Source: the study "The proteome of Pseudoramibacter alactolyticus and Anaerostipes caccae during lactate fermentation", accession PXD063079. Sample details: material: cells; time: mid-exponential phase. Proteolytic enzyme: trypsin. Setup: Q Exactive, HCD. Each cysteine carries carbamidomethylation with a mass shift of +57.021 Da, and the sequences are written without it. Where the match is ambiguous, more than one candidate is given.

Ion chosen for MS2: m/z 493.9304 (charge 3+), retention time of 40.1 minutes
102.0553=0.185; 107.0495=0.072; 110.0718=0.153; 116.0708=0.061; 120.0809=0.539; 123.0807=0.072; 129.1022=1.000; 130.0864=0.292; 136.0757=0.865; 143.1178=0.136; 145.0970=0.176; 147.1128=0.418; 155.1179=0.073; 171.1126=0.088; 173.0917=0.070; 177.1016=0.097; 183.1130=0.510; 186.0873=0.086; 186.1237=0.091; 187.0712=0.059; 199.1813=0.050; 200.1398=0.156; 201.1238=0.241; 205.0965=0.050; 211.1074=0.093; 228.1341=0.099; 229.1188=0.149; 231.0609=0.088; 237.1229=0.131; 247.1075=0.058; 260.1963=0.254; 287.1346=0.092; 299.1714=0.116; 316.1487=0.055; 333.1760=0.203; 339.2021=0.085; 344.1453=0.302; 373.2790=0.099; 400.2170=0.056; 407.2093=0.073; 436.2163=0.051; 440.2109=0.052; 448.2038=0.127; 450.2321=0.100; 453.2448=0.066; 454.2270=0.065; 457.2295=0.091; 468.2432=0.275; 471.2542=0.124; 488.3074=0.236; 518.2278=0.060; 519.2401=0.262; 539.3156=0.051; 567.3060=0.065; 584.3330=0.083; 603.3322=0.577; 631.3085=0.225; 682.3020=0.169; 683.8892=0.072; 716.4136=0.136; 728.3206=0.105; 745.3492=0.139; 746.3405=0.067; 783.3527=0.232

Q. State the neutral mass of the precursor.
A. 1478.769 Da, where the mass equals 3 times (m/z − 1.00728).

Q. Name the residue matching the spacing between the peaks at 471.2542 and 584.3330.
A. The distance between the peaks is 113.0788, which fits the residue mass of leucine or isoleucine (L/I), 113.0841.

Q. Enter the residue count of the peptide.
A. 14 amino acid residues.

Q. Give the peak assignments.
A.
ion	m/z
y1 +K	147.1128
y3 +GE	333.1760
y4 +D	448.2038
y5 +A	519.2401
y6 +Y	682.3020
y7 +T	783.3527
b2 +TA	173.0917
b3 +N	287.1346
b4 +I	400.2170
b5 +A	471.2542
b6 +L	584.3330
y1-H2O	129.1022
y1-NH3	130.0864
y3-NH3	316.1487
y8-NH3 2+	440.2109
b5-H2O	453.2448
b5-NH3	454.2270
b6-NH3	567.3060
a2	145.0970
internal ANI	299.1714
imm. E	102.0553
imm. Y	136.0757

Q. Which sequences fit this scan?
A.
* TANIALLTYADGEK (near certain)

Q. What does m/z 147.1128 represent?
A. What appears at m/z 147.1128 is y1, namely the last residue (K), charge 1+.

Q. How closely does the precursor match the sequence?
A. From the calculated m/z, 493.9278, an error of +5.2 ppm follows.

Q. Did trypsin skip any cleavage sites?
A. Zero missed sites.

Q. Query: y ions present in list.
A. y1, y3, y4, y5, y6 and y7.